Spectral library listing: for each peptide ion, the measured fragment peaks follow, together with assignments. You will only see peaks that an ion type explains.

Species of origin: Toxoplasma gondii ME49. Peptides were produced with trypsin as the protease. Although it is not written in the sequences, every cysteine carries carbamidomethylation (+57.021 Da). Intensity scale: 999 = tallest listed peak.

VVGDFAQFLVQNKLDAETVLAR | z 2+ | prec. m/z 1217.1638
#1 175.119,120 [y1]
#2 246.156,90 [y2]
#3 359.240,151 [y3]
#4 518.262,72 [b5]
#5 559.356,60 [y5]
#6 688.399,59 [y6]
#7 759.434,337 [y7]
#8 864.424,85 [b8]
#9 874.465,170 [y8]
#10 977.508,167 [b9]
#11 987.546,162 [y9]
#12 1115.642,136 [y10]
#13 1118.085,77 [y20++]
#14 1208.658,398 [prec-NH3++]
#15 1209.150,999 [prec-NH3++ iso1]
#16 1340.722,77 [y12-NH3]
#17 1357.746,258 [y12]
#18 1358.747,326 [y12 iso1]
#19 1456.812,253 [y13]
#20 1457.815,354 [y13 iso1]
#21 1569.896,235 [y14]
#22 1716.971,59 [y15]
Match confidence: firm

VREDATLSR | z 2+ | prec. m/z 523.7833
#1 157.109,42 [y1-H2O]
#2 158.092,161 [y1-NH3]
#3 175.119,655 [y1]
#4 239.150,342 [b2-NH3]
#5 245.125,339 [y2-NH3]
#6 256.177,130 [b2]
#7 262.151,90 [y2]
#8 357.225,46 [a3]
#9 358.209,57 [y3-NH3]
#10 385.220,135 [b3]
#11 436.727,53 [b8++]
#12 465.736,131 [y8-NH3++]
#13 474.249,95 [y8++]
#14 476.282,103 [y4]
#15 500.247,921 [b4]
#16 514.780,999 [prec-H2O++]
#17 515.271,666 [prec-NH3++]
#18 529.308,42 [y5-H2O]
#19 547.320,855 [y5]
#20 571.284,64 [b5]
#21 662.347,228 [y6]
#22 672.333,218 [b6]
#23 757.421,100 [a7]
#24 767.403,48 [b7-H2O]
#25 773.380,129 [y7-H2O]
#26 785.416,394 [b7]
#27 791.390,699 [y7]
#28 844.454,111 [a8]
#29 854.438,152 [b8-H2O]
#30 872.448,352 [b8]
#31 930.466,195 [y8-NH3]
Match confidence: firm